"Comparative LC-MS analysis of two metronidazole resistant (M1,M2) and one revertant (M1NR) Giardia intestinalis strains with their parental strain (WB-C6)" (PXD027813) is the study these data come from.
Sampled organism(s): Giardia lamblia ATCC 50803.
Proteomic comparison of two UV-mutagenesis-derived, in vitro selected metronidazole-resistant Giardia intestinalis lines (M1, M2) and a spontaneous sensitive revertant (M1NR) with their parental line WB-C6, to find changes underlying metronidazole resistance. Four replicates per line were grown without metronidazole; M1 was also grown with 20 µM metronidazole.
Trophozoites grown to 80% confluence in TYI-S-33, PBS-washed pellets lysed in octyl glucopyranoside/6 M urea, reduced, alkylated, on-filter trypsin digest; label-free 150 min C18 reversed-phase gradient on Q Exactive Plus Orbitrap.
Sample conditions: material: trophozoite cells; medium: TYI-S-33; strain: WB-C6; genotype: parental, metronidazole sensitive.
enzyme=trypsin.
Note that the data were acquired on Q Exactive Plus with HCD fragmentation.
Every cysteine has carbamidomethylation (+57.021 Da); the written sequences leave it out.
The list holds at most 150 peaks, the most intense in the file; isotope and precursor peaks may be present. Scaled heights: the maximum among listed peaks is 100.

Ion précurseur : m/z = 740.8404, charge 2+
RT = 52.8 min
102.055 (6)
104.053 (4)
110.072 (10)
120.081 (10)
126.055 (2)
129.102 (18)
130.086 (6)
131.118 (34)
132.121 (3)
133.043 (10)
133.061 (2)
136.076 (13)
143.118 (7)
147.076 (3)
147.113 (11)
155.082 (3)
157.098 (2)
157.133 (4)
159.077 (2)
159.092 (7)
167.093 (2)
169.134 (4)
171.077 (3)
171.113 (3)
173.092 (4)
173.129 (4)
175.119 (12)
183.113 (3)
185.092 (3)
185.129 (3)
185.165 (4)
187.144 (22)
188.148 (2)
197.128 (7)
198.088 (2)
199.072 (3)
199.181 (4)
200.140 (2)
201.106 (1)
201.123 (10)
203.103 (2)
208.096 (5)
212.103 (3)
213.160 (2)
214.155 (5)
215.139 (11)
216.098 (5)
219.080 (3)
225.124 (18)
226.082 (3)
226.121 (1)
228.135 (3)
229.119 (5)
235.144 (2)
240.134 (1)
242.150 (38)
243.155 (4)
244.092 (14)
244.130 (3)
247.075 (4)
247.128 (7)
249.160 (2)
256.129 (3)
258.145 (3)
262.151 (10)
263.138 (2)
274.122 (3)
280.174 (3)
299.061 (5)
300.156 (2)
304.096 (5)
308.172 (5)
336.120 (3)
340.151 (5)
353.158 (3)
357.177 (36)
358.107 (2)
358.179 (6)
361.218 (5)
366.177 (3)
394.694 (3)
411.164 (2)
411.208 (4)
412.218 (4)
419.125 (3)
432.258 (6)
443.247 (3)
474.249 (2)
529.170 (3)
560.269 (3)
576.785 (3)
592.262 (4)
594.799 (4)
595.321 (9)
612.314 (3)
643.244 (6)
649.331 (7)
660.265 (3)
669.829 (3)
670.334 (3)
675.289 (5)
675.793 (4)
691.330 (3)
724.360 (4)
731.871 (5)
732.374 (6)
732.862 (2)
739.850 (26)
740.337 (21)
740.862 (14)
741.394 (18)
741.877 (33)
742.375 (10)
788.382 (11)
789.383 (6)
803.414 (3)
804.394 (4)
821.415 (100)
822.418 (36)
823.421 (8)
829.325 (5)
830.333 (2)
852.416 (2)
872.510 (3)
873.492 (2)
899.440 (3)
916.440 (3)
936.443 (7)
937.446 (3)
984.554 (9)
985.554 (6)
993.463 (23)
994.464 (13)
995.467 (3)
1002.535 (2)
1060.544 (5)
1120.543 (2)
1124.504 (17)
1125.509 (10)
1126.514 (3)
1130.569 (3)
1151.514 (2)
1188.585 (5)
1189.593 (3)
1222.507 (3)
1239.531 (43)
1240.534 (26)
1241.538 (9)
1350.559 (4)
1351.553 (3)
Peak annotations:
102.055,imm E
104.053,imm M
136.076,imm Y
143.118,internal-AV-CO
171.113,internal-AV
175.119,y1
214.155,a2
216.098,internal-QD-CO
219.080,internal-DM-CO
225.124,b2-NH3
240.134,internal-AVS-H2O
242.150,b2
243.155,b2 isotope
244.092,internal-QD
247.075,internal-DM
258.145,internal-AVS
262.151,y2
304.096,internal-DMG
340.151,b3-NH3
357.177,b3
358.179,b3 isotope
361.218,y3
411.208,y7^2
419.125,internal-DMGD
432.258,y4
560.269,internal-PEYAV
595.321,y5
643.244,b6-NH3
660.265,b6
675.289,y12-H2O^2
675.793,y12-H2O^2 isotope
724.360,y6
804.394,y7-NH3
821.415,y7
822.418,y7 isotope
823.421,y7 2nd isotope
936.443,y8
937.446,y8 isotope
993.463,y9
994.464,y9 isotope
995.467,y9 2nd isotope
1124.504,y10
1125.509,y10 isotope
1126.514,y10 2nd isotope
1222.507,y11-NH3
1239.531,y11
1240.534,y11 isotope
1241.538,y11 2nd isotope
1350.559,y12-NH3
1351.553,y12-NH3 isotope
Interpretation: LQDMGDPEYAVSR [0.99]
PTMs: none
Precursor mass error: -0.1 ppm
Explained intensity: 51%
Backbone bonds with an ion: 11 of 12
Source protein: Coiled-coil protein (GL50803_009515, A8BNH0)
Location: 319-331